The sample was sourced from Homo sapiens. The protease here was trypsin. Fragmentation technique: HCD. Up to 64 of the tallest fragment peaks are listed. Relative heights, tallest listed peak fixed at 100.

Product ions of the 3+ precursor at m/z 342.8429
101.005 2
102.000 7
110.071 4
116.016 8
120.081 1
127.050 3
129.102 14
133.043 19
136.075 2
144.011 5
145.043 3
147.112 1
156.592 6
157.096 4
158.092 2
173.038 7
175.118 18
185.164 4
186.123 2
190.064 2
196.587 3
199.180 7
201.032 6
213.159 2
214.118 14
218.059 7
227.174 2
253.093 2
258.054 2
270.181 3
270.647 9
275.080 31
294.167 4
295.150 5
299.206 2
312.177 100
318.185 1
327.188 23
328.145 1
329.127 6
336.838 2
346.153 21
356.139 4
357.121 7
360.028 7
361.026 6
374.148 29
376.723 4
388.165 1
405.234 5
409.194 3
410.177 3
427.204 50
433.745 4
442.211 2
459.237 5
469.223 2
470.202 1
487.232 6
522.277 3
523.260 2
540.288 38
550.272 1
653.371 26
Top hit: C(+57.02)GGVLIDHR
Posterior probability: 99%
PTMs: carbamidomethylation on C1 | Formula: C42H71N15O13S | Mass error: -0.8 ppm | Share of listed intensity explained: 85% | Source protein: Kallikrein-12 (KLK12, Q9UKR0) | Position in protein: 47-55 | Protein's organism: Homo sapiens | Residues the ladder does not order: none
Fragment ions: 175.12: y1, 312.18: y2, 156.59: y2++, 427.20: y3, 540.29: y4, 270.65: y4++, 653.37: y5, 327.19: y5++, 376.72: y6++, 405.23: y7++, 433.75: y8++, 218.06: b2, 275.08: b3, 374.15: b4, 487.23: b5, 158.09: y1-NH3, 294.17: y2-H2O, 295.15: y2-NH3, 409.19: y3-H2O, 410.18: y3-NH3, 522.28: y4-H2O, 523.26: y4-NH3, 318.19: y5-H2O++, 356.14: b4-H2O, 469.22: b5-H2O, 133.04: a1, 190.06: a2, 346.15: a4, 459.24: a5, 336.84: precursor-H2O+++, 129.10: internal GV-CO, 157.10: internal GV, 185.16: internal VL-CO, 199.18: internal LI-CO, 213.16: internal VL, 214.12: internal GGV, 227.17: internal LI, 253.09: internal DH, 270.18: internal GVL, 110.07: imm. H